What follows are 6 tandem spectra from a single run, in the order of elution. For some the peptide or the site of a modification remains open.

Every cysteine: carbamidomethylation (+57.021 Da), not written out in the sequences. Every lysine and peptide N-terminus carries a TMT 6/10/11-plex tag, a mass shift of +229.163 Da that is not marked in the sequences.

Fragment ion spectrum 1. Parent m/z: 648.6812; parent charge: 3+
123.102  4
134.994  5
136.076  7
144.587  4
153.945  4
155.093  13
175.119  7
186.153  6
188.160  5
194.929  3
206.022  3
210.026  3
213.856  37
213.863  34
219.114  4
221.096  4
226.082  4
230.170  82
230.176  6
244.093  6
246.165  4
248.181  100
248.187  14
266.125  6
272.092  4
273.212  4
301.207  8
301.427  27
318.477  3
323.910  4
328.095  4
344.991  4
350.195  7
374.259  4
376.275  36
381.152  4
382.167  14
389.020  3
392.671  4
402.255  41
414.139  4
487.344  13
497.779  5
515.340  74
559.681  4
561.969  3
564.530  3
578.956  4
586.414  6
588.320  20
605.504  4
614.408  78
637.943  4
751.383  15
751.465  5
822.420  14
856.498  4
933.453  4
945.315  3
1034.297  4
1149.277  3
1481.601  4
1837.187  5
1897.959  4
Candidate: ATIVHQDQAYD[-18.0106]DK
How sure: uncertain
Alternative assignments: ATIVHQDQAYDD[-18.0106]K (uncertain)
Interpreted peaks (best match): 136.08 is imm(Y) | 230.17 is intact tag | 273.21 is a1 | 301.21 is b1 | 374.26 is a2 | 376.28 is y1 | 381.15 is int. HQD | 402.26 is b2 | 487.34 is a3 | 497.78 is b7++ | 515.34 is b3 | 586.41 is a4 | 588.32 is y3 | 614.41 is b4 | 751.38 is y4 | 751.47 is b5 | 822.42 is y5 | 933.45 is y6-NH3

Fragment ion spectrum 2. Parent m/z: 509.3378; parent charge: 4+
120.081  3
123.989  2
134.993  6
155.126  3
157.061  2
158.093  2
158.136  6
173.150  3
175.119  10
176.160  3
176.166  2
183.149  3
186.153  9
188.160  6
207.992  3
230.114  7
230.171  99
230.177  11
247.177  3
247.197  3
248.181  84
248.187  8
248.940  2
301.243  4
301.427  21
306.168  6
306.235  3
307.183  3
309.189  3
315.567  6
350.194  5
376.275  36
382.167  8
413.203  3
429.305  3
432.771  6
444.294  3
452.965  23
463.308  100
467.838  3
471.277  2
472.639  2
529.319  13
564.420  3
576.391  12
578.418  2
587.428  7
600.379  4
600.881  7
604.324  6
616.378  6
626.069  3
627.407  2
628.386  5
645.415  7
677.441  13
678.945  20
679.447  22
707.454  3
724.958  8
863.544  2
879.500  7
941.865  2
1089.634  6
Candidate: KKPISDTISK as its M+1 isotope
How sure: secure
Chemical formula: C81[13C]16H169N17[15N]4O24
Intensity explained: 52%
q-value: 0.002
Interpreted peaks: 230.17 is intact tag | 315.57 is b2+++ | 376.28 is y1 | 413.20 is int. PISD | 452.97 is b6+++ | 463.31 is y2 | 576.39 is y3 | 587.43 is b1 | 677.44 is y4 | 678.95 is b6++ | 679.45 is b6++ isotope | 879.50 is y6 | 1089.63 is y8

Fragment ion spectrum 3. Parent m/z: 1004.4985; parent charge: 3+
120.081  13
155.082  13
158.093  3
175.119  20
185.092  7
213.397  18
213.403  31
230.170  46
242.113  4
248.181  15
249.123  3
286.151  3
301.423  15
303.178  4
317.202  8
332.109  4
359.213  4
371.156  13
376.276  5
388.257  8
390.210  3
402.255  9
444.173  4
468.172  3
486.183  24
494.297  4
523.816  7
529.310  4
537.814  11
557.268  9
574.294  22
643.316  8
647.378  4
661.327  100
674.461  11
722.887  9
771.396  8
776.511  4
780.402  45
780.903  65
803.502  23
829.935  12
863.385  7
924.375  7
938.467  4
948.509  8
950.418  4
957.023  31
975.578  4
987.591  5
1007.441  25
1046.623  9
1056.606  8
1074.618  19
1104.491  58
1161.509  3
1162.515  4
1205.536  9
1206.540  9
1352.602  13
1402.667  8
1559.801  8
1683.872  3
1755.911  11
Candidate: SKEPSSPGTDDVFTPGSSDSPSSQR as its M+1 isotope
How sure: secure
Chemical formula: C120[13C]8H202N32[15N]2O49
Intensity explained: 77%
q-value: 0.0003
Interpreted peaks: 120.08 is imm(F) | 155.08 is int. PG | 158.09 is y1-NH3 | 175.12 is y1 | 185.09 is int. PS | 230.17 is intact tag | 242.11 is int. SPG | 249.12 is int. FT | 286.15 is y2-NH3 | 303.18 is y2 | 317.20 is b1 | 332.11 is int. TDD | 371.16 is int. PGTD | 390.21 is y3 | 402.26 is b3++ | 444.17 is int. PGSSD | 486.18 is int. PGTDD | 494.30 is b5++ | 537.81 is b6++ | 557.27 is y5-NH3 | 574.29 is y5 | 643.32 is y6-H2O | 661.33 is y6 | 674.46 is b2 | 722.89 is b10++ | 771.40 is b11-H2O++ | 780.40 is b11++ | 780.90 is b11++ isotope | 803.50 is b3 | 829.94 is b12++ | 863.39 is y8 | 950.42 is y9 | 987.59 is b5 | 1007.44 is y10 | 1046.62 is a6 | 1056.61 is b6-H2O | 1074.62 is b6 | 1104.49 is y11 | 1205.54 is y12 | 1206.54 is y12 isotope | 1352.60 is y13 | 1559.80 is b11

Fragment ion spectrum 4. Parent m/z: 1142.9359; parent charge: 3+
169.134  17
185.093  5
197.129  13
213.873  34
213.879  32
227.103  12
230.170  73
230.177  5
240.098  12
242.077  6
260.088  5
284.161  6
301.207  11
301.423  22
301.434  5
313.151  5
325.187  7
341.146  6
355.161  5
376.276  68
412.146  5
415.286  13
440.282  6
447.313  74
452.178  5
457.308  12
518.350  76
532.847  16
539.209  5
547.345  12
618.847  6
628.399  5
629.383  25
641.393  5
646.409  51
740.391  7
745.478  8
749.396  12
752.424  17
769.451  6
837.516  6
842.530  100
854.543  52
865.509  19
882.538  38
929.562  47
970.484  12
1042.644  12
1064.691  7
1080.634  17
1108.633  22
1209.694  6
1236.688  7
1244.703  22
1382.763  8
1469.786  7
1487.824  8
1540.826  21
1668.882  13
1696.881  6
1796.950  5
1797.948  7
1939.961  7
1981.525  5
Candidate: ARPSQLPEQSSSAQQN[+0.9840]GSVSDISPVQAAK
How sure: probable
Chemical formula: C138[13C]8H242N40[15N]2O52
Intensity explained: 79%
Interpreted peaks: 169.13 is int. PV-CO | 185.09 is int. PS | 197.13 is int. PV | 227.10 is int. PE | 230.17 is intact tag | 242.08 is int. N[+0.9840]GS-H2O | 260.09 is int. N[+0.9840]GS | 284.16 is int. SPV | 301.21 is b1 | 313.15 is int. PSQ | 325.19 is int. PVQ | 355.16 is int. PEQ | 376.28 is y1 | 440.28 is b2-NH3 | 447.31 is y2 | 457.31 is b2 | 518.35 is y3 | 618.85 is b9++ | 628.40 is y4-H2O | 629.38 is y4-NH3 | 641.39 is b4 | 646.41 is y4 | 740.39 is b12-H2O++ | 745.48 is y5 | 749.40 is b12++ | 752.42 is b5-NH3 | 769.45 is b5 | 842.53 is y6 | 854.54 is a6 | 865.51 is b6-NH3 | 882.54 is b6 | 929.56 is y7 | 970.48 is b16++ | 1042.64 is y8 | 1080.63 is a8 | 1108.63 is b8 | 1236.69 is b9 | 1244.70 is y10 | 1487.82 is y13 | 1668.88 is a14 | 1696.88 is b14 | 1939.96 is b16

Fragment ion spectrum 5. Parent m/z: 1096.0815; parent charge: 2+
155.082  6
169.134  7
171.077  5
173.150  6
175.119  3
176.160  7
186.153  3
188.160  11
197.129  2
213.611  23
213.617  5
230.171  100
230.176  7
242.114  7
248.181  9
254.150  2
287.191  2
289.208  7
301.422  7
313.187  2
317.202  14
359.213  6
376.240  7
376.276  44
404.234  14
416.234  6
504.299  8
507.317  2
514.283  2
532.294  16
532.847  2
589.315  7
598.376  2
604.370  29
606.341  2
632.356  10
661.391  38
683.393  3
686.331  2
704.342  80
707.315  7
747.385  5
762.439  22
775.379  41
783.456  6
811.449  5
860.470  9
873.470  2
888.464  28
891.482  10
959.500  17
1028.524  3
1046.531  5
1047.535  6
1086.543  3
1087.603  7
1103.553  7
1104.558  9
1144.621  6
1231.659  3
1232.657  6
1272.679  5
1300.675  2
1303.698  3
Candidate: SSQGDALASGPVETGPMK as its M+1 isotope
How sure: secure
Chemical formula: C87[13C]8H158N22[15N]2O32S
Intensity explained: 79%
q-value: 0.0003
Interpreted peaks: 155.08 is int. GP | 169.13 is int. PV-CO | 197.13 is int. PV | 230.17 is intact tag | 242.11 is int. SGP | 254.15 is int. GPV | 289.21 is a1 | 317.20 is b1 | 376.24 is a2 | 376.28 is y1 | 404.23 is b2 | 504.30 is a3 | 507.32 is y2 | 514.28 is b3-H2O | 532.29 is b3 | 589.32 is b4 | 604.37 is y3 | 661.39 is y4 | 686.33 is b5-H2O | 704.34 is b5 | 747.39 is a6 | 762.44 is y5 | 775.38 is b6 | 860.47 is a7 | 873.47 is y6-H2O | 888.46 is b7 | 891.48 is y6 | 959.50 is b8 | 1028.52 is b9-H2O | 1046.53 is b9 | 1047.54 is b9 isotope | 1087.60 is y8 | 1103.55 is b10 | 1104.56 is b10 isotope | 1144.62 is y9 | 1231.66 is y10 | 1232.66 is y10 isotope

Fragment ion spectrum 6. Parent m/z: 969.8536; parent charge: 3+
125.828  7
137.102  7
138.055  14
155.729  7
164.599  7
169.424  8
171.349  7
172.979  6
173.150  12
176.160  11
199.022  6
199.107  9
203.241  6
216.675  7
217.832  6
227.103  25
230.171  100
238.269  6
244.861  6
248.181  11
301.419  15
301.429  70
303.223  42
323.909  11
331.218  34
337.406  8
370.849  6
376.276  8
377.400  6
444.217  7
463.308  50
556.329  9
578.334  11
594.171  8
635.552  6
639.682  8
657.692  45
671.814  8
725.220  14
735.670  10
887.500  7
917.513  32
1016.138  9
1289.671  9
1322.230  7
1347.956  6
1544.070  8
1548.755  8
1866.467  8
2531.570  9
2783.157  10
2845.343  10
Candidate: TPQPCSRPASPEPELLPELDSK as its M+1 isotope
How sure: probable
Chemical formula: C121[13C]8H210N30[15N]2O41S
Intensity explained: 37%
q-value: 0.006
Interpreted peaks: 230.17 is intact tag | 303.22 is a1 | 331.22 is b1 | 376.28 is y1 | 463.31 is y2 | 556.33 is b3 | 578.33 is y3 | 917.51 is y6

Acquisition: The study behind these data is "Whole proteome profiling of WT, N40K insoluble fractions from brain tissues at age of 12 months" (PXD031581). Source organism: Mus musculus. Experimental condition: run type: fraction series; material: hippocampus; time: 12 months of age; extract: RIPA-insoluble fraction (8 M urea, 2% SDS); tmt mix: wild type and N40K transgenic; fraction: 34. The peptides result from digestion with trypsin. How were the spectra acquired? On Q Exactive HF, using HCD.